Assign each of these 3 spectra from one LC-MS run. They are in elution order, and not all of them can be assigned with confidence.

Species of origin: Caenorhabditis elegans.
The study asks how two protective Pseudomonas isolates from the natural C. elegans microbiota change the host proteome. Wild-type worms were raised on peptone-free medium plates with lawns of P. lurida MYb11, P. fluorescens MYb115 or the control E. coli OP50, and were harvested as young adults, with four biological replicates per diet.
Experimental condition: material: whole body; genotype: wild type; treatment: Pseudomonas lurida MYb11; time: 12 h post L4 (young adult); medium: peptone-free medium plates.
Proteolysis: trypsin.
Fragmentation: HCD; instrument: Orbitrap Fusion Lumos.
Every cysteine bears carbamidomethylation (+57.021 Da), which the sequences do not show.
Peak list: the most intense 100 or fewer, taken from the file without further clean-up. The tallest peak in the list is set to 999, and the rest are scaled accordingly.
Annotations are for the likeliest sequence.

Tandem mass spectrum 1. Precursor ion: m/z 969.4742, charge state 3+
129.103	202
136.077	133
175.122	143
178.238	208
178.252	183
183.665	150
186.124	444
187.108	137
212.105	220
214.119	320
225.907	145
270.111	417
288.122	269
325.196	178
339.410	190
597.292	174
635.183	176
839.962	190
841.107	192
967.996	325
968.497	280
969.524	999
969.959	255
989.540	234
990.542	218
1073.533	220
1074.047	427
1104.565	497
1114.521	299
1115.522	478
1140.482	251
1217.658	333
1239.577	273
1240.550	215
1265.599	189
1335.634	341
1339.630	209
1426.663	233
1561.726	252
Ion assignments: 129.103 [y1-H2O] | 136.077 [imm. Y] | 187.108 [y3-NH3^2] | 270.111 [b3-H2O] | 288.122 [b3] | 597.292 [b6-NH3] | 989.540 [y10] | 990.542 [y10 13C] | 1073.533 [y20^2] | 1104.565 [y11] | 1217.658 [y12] | 1561.726 [b14]
Interpretation: GTEIVNM[Oxidation]PNPSYELQIDGGDVASLDKK
Estimated confidence: 60%

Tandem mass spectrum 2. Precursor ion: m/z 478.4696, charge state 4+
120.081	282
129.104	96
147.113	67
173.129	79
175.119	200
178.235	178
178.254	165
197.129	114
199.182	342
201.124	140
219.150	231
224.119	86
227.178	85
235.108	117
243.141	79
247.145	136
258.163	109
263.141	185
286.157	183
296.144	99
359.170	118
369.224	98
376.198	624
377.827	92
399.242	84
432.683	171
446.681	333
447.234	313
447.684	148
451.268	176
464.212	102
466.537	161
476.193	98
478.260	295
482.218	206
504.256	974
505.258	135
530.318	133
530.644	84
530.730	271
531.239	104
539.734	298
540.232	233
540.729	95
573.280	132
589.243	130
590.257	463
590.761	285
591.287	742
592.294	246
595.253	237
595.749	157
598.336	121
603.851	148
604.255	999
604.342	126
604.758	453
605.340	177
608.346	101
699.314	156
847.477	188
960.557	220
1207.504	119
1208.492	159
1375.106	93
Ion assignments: none
Interpretation: unassigned

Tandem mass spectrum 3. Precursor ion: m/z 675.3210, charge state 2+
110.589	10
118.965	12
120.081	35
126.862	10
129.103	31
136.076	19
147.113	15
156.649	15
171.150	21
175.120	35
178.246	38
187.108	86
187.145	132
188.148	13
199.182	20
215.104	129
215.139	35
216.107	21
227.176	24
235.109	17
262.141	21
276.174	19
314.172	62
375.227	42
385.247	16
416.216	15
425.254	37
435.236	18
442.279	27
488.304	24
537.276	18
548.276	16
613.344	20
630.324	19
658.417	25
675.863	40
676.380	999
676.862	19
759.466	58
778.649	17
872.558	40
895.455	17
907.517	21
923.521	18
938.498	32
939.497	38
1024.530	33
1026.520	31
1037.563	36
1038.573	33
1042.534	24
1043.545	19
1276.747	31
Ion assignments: none
Interpretation: no peptide assigned